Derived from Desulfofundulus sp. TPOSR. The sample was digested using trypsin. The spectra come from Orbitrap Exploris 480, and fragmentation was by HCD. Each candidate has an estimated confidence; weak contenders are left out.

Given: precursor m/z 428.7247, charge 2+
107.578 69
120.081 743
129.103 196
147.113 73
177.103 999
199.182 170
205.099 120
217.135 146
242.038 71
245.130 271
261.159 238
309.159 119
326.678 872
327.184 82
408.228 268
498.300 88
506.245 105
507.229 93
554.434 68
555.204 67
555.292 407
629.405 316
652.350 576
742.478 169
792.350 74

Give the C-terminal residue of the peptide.
Residue: lysine (K).

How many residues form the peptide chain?
It contains 7 residues.

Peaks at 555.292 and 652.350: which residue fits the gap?
A residue mass of 97.053, that of proline (P), matches the observed gap of 97.058.

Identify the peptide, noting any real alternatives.
GFPFFNK [99%]

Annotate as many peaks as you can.
177.103 (a2) | 326.678 (y5++) | 120.081 (imm(F)) | 652.350 (y5) | 555.292 (y4) | 245.130 (int FP) | 408.228 (y3) | 261.159 (y2) | 129.103 (y1-H2O) | 217.135 (int FP-CO) | 205.099 (b2) | 506.245 (int PFFN) | 147.113 (y1)

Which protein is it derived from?
CoB--CoM heterodisulfide reductase subunit C (SAMN02745219_00974, A0A1M6DMA6, Desulfofundulus thermosubterraneus), residues 51 to 57.

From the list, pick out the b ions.
b2.

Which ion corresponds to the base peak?
The annotation at m/z 177.103 is a2, which stands for the first 2 residues (GF), charge 1+, minus CO.